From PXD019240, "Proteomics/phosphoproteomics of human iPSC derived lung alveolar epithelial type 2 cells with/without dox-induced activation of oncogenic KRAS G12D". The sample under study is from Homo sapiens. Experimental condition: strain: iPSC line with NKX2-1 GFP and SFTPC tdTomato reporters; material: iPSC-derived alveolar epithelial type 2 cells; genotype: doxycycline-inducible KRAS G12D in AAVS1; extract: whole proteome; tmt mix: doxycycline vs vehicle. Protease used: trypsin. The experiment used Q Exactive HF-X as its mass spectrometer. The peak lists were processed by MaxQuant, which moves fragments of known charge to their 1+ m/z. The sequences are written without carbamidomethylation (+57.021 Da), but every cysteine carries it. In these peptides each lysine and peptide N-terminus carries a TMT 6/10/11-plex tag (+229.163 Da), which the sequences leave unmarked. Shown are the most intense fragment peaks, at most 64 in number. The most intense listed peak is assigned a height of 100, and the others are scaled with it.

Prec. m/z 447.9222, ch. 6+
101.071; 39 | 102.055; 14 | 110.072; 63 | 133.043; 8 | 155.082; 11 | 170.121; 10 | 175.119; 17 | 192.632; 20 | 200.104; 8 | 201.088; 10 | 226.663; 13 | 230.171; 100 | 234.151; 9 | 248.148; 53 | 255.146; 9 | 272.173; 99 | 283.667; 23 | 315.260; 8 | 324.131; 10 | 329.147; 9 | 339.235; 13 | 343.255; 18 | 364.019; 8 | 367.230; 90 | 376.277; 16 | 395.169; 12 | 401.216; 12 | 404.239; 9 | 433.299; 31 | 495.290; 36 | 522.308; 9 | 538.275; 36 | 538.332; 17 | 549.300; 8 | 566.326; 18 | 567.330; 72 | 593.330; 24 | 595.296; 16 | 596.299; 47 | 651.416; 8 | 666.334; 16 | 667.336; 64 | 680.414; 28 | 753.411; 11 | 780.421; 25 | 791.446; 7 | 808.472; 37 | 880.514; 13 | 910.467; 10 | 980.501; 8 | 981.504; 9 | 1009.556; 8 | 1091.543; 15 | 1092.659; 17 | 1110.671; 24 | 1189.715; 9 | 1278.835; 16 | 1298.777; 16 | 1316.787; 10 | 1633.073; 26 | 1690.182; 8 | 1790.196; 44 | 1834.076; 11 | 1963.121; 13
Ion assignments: 102.055 [immonium E], 110.072 [immonium H], 133.043 [immonium C(cam)], 230.171 [tag ion], 315.260 [a1+], 343.255 [b1+], 376.277 [y1+], 433.299 [y2+], 593.330 [y3+], 753.411 [b5+], 1092.659 [b6-H2O+], 1110.671 [b6+], 1189.715 [b7-H2O+]
Peptide call: IHTGDKPHKCEVCGK (90%)
Theoretical neutral mass: 2681.4917 Da
Precursor error: -0.8 ppm
Intensity explained: 23%
Protein: Zinc finger protein 64 (ZFP64, Q9NTW7)
Location: 168-182
Organism: Homo sapiens
Measured neutral mass: 2681.490 Da